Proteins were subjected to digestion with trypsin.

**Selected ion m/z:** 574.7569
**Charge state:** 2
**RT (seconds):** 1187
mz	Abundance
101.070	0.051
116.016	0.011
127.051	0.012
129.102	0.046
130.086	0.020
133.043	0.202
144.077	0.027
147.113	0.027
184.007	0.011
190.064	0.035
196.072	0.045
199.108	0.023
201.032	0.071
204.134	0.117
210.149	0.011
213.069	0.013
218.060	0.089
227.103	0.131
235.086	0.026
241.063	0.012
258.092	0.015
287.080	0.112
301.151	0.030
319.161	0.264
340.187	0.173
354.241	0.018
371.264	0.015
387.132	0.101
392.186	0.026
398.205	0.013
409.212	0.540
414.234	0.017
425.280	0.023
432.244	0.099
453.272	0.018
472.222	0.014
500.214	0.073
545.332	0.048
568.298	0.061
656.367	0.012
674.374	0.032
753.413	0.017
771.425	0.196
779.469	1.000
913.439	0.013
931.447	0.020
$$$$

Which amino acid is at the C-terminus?
K (lysine).

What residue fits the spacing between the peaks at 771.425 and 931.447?
Difference 160.022, in line with cysteine (C) with carbamidomethylation (residue mass 160.031).

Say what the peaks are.
147.113,y1
204.134,y2
319.161,y3
432.244,y4
545.332,y5
674.374,y6
771.425,y7
931.447,y8
218.060,b2
129.102,y1-H2O
130.086,y1-NH3
301.151,y3-H2O
414.234,y4-H2O
656.367,y6-H2O
753.413,y7-H2O
913.439,y8-H2O
190.064,a2
340.187,internal PEL
387.132,internal C(+57.02)PE
453.272,internal PELI
500.214,internal C(+57.02)PEL
568.298,internal PELIN(+0.98)
133.043,imm C(cam)

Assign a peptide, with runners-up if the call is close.
GC(+57.02)C(+57.02)PELIN(+0.98)GK
Conf.: 99%

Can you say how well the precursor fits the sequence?
A theoretical m/z of 574.7574 puts the error at -0.8 ppm.

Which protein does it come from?
Uncharacterized protein (ACA1_116860, L8H641), residues 47 to 56; the same sequence is also encoded elsewhere (other genes: 2).

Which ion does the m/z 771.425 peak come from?
mz=771.425; ion=y7; description=the last 7 residues (PELINGK), charge 1+